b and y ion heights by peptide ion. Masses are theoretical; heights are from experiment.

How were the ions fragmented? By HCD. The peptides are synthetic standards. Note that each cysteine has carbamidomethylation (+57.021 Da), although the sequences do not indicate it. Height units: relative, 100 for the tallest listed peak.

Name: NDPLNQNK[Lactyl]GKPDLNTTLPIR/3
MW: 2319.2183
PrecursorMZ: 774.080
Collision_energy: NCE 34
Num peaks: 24
175.119 22 y1+
230.077 17 b2+
300.197 11 y5++
327.130 12 b3+
385.256 25 y3+
440.214 3 b4+
498.340 7 y4+
570.325 7 y10++
599.388 14 y5+
662.883 7 y12++
700.435 17 y6+
762.941 4 y13++
814.478 19 y7+
819.962 12 y14++
883.992 4 y15++
927.562 17 y8+
941.013 30 y16++
997.555 8 y17++
1042.589 6 y9+
1046.081 22 y18++
1139.642 100 y10+
1267.737 4 y11+
1324.758 14 y12+
1524.874 6 y13+

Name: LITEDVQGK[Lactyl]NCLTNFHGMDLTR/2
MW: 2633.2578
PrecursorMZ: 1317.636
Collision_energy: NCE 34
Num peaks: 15
175.119 55 y1+
227.175 39 b2+
276.167 15 y2+
328.223 19 b3+
389.251 82 y3+
504.278 22 y4+
572.293 41 b5+
635.318 18 y5+
671.361 12 b6+
692.340 100 y6+
829.398 78 y7+
976.467 39 y8+
1090.510 47 y9+
1191.557 38 y10+
1304.642 26 y11+

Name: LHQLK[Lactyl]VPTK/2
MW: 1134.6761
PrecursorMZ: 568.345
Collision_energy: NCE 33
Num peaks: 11
147.113 27 y1+
251.150 100 b2+
345.213 77 y3+
379.209 30 b3+
444.282 18 y4+
511.803 55 y8++
644.398 11 y5+
692.409 14 b5+
757.482 31 y6+
791.477 13 b6+
885.540 56 y7+

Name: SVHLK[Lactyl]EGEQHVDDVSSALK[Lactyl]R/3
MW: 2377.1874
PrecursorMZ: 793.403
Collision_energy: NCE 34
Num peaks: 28
175.119 59 y1+
324.167 51 b3+
375.235 5 y2+
437.251 8 b4+
488.319 4 y3+
559.356 8 y4+
609.299 28 b10++
637.367 14 b5+
646.388 12 y5+
649.839 16 y11++
658.833 9 b11++
716.347 8 b12++
733.420 33 y6+
766.409 5 b6+
773.860 16 b13++
806.900 13 y14++
823.431 6 b7+
832.489 29 y7+
871.421 13 y15++
947.516 25 y8+
952.473 8 b8+
971.479 19 y16++
1028.021 20 y17++
1062.543 100 y9+
1080.532 28 b9+
1096.551 10 y18++
1161.611 44 y10+
1298.670 16 y11+

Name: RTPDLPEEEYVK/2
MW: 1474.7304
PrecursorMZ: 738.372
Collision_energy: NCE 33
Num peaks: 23
147.113 53 y1+
246.181 41 y2+
258.156 5 b2+
340.690 9 b6++
405.211 6 b7++
409.245 25 y3+
469.733 13 b8++
470.236 66 b4+
534.254 11 b9++
538.287 9 y4+
583.320 49 b5+
615.786 3 b10++
667.330 7 y5+
680.373 2 b6+
809.415 27 b7+
893.425 11 y7+
938.458 36 b8+
1006.509 11 y8+
1067.500 100 b9+
1218.589 5 y10+
1230.564 62 b10+
1319.637 3 y11+
1329.632 24 b11+

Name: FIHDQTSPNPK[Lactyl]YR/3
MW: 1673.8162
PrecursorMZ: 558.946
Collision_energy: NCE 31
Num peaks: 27
175.119 21 y1+
257.126 1 b4++
261.160 2 b2+
318.179 38 y4++
321.156 1 b5++
338.182 15 y2+
371.680 2 b6++
398.219 8 b3+
423.727 18 y6++
463.722 1 b8++
467.243 2 y7++
513.246 8 b4+
538.298 8 y3+
635.351 100 y4+
641.304 11 b5+
669.328 11 b11++
742.352 7 b6+
749.394 13 y5+
764.381 1 y12++
829.384 23 b7+
846.447 35 y6+
926.437 1 b8+
933.479 1 y7+
1034.526 1 y8+
1040.480 1 b9+
1137.532 1 b10+
1162.585 1 y9+

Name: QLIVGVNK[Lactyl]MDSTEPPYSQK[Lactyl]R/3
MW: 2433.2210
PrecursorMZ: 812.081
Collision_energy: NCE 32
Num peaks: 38
175.119 7 y1+
242.150 17 b2+
295.666 1 y4++
355.234 17 b3+
375.235 5 y2+
377.198 1 y5++
425.725 26 y6++
454.302 12 b4+
462.779 6 b8++
474.251 99 y7++
503.294 4 y3+
511.324 3 b5+
528.299 1 b9++
585.813 1 b10++
590.326 14 y4+
610.392 9 b6+
629.329 1 b11++
690.326 1 y11++
724.435 3 b7+
744.374 1 b13++
753.389 9 y5+
850.442 25 y6+
912.925 1 y14++
924.551 6 b8+
947.495 100 y7+
962.459 1 y15++
1030.504 1 b18++
1055.592 2 b9+
1076.537 7 y8+
1130.562 1 b19++
1170.619 1 b10+
1177.585 2 y9+
1257.651 1 b11+
1264.617 1 y10+
1358.698 1 b12+
1379.644 4 y11+
1487.741 1 b13+
1510.684 1 y12+

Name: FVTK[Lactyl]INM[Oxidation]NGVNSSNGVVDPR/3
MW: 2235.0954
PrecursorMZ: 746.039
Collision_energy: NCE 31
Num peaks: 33
175.119 8 y1+
243.637 1 y4++
247.144 10 b2+
272.172 100 y2+
348.192 2 b3+
387.199 3 y3+
461.739 1 b7++
486.267 5 y4+
522.757 1 y10++
547.271 5 b9++
548.308 5 b4+
585.336 2 y5+
600.802 1 y12++
642.357 4 y6+
653.827 1 b11++
661.392 4 b5+
756.400 7 y7+
775.435 3 b6+
788.363 1 y15++
826.391 2 b15++
843.432 4 y8+
922.470 1 b7+
925.459 1 b17++
930.464 5 y9+
1031.499 1 b19++
1044.507 10 y10+
1093.535 2 b9+
1143.575 1 y11+
1192.603 1 b10+
1200.597 1 y12+
1306.646 1 b11+
1393.678 1 b12+
1651.774 1 b15+

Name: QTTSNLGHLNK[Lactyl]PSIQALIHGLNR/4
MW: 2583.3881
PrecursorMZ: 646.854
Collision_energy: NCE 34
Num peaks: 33
175.119 21 y1+
230.114 8 b2+
289.162 5 y2+
298.667 37 y5++
355.209 10 y6++
402.246 5 y3+
411.751 5 y7++
440.258 10 y12+++
447.269 7 y8++
459.267 64 y4+
506.963 4 y13+++
511.299 7 y9++
567.841 10 y10++
596.326 100 y5+
611.357 16 y11++
628.359 5 y16+++
633.826 3 b11++
659.883 56 y12++
709.410 54 y6+
723.075 3 y19+++
752.085 2 y20+++
759.941 6 y13++
785.768 4 y21+++
816.963 7 y14++
822.494 44 y7+
873.505 5 y15++
893.532 50 y8+
970.545 3 y17++
1021.590 43 y9+
1066.528 15 b10+
1134.674 8 y10+
1221.706 6 y11+
1318.759 18 y12+

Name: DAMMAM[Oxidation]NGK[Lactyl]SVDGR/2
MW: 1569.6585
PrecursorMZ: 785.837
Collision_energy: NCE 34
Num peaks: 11
175.119 77 y1+
187.071 43 b2+
232.140 100 y2+
318.112 71 b3+
347.167 30 y3+
446.236 23 y4+
533.268 56 y5+
790.405 36 y7+
904.448 37 y8+
1051.484 26 y9+
1122.521 21 y10+

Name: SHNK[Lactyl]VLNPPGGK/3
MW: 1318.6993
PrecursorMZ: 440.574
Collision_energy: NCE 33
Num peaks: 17
147.113 13 y1+
179.608 1 y4++
204.134 6 y2+
225.098 25 b2+
228.134 20 y5++
261.156 12 y3+
270.132 10 b4++
339.141 14 b3+
358.208 52 y4+
455.261 100 y5+
539.257 77 b4+
548.311 3 y10++
569.304 20 y6+
638.326 51 b5+
682.388 6 y7+
751.410 11 b6+
865.453 3 b7+

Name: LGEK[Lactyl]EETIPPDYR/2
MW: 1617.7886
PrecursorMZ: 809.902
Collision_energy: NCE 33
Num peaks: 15
171.113 3 b2+
175.119 13 y1+
300.155 5 b3+
338.182 53 y2+
453.209 4 y3+
500.271 6 b4+
550.262 4 y4+
629.314 5 b5+
647.315 100 y5+
760.399 8 y6+
859.404 3 b7+
861.446 15 y7+
990.489 14 y8+
1119.532 17 y9+
1319.648 3 y10+

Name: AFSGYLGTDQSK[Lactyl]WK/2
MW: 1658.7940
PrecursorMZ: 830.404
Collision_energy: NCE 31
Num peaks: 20
147.113 62 y1+
219.113 37 b2+
306.145 13 b3+
333.192 24 y2+
363.166 11 b4+
526.230 16 b5+
533.308 14 y3+
620.340 14 y4+
639.314 3 b6+
721.352 6 y12++
748.399 22 y5+
863.426 7 y6+
912.410 4 b9+
964.473 15 y7+
1021.495 100 y8+
1134.579 39 y9+
1297.642 1 y10+
1327.616 1 b12+
1354.664 3 y11+
1441.696 15 y12+